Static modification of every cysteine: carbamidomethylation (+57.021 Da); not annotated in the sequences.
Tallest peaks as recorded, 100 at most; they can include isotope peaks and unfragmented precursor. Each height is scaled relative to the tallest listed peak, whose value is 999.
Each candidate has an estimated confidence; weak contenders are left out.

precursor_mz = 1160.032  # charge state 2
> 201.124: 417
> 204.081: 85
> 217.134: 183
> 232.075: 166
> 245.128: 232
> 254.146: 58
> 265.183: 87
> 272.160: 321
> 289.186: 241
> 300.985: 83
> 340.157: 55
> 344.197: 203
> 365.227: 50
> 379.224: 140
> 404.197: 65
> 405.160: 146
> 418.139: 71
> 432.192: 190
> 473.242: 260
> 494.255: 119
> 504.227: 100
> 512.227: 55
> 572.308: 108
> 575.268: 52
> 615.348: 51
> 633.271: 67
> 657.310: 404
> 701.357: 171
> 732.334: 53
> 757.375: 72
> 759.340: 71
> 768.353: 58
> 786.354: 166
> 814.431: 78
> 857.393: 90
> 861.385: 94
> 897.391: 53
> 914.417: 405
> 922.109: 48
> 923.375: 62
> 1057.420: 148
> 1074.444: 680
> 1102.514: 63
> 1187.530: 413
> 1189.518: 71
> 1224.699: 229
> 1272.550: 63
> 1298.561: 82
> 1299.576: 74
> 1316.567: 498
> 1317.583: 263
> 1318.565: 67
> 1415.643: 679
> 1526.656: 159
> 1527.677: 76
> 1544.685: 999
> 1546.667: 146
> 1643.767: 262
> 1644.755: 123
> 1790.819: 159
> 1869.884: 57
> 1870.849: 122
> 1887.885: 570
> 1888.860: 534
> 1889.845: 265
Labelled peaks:
265.183  y2 +NK(+4)
379.224  y3 +N
494.255  y4 +D
657.310  y5 +Y
786.354  y6 +E
857.393  y7 +A
914.417  y8 +G
1074.444  y9 +C
1187.530  y10 +I
1316.567  y11 +E
1415.643  y12 +V
1544.685  y13 +E
1643.767  y14 +V
1790.819  y15 +F
1887.885  y16 +P
201.124  b2 +SI
272.160  b3 +A
432.192  b4 +C
768.353  y6-H2O
897.391  y8-NH3
1057.420  y9-NH3
1298.561  y11-H2O
1526.656  y13-H2O
1869.884  y16-H2O
1870.849  y16-NH3
254.146  b3-H2O
757.375  b7-H2O
404.197  a4
204.081  AC-CO internal
217.134  PF-CO internal
232.075  AC internal
245.128  PF internal
344.197  PFV internal
405.160  CPF internal
418.139  CGAE internal
473.242  PFVE internal
504.227  CPFV internal
572.308  PFVEV internal
1299.576  y11-H2O iso1
Shortlist: {"SIACPFVEVEICGAEYDNNK(+4)": 0.99}
Elemental formula: C99H147[2H]4N25O35S2; Monoisotopic mass: 2318.0497 Da; Share of listed intensity explained: 74%; Bond coverage: 17 of 19; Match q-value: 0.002; Taxon: Homo sapiens; Precursor neutral mass: 2318.049 Da

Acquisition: The biological source of the sample is Homo sapiens. Protein digestion was performed with trypsin. The data come from Q Exactive HF-X. Fragment peaks have been charge-reduced to 1+ wherever their charge could be determined.